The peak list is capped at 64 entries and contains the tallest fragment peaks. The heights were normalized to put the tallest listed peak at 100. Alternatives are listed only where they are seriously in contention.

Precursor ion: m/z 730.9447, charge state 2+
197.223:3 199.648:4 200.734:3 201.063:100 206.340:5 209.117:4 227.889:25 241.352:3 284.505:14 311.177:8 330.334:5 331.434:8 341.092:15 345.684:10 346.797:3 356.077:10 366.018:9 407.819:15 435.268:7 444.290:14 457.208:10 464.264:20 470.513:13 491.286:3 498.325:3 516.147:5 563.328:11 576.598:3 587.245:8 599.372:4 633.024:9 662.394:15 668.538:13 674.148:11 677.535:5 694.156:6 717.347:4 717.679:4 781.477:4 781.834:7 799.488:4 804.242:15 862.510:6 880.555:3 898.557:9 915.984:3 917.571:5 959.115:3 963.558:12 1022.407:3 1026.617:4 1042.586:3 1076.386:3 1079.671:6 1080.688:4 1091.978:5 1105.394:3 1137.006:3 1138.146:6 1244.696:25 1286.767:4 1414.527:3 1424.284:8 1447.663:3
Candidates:
1. LITAVTSLVQFLR [0.99]
Monoisotopic mass: 1459.8762 Da | Precursor mass error: -1.0 ppm | Matched intensity: 15% | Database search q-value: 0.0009 | Precursor neutral mass: 1459.875 Da | Residues whose order the peaks leave open: L1-V5, S7-L8, F11-L12
Fragment assignments:
y5 662.394
y8 963.558
y4 563.328
b9 898.557
y3 435.268
y7 862.510
b10 1026.617
b8 799.488
b8-H2O 781.477
b6 599.372
b12 1286.767
b5 498.325

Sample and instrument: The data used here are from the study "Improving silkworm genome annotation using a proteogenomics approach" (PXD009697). The sample comes from Bombyx mori. Proteins extracted, separated by SDS-PAGE, in-gel digested; peptides analysed by shotgun nanoflow LC-MS/MS on an Ettan MDLC system coupled to an LTQ-Orbitrap. Enzyme: trypsin. The instrument used was LTQ Orbitrap.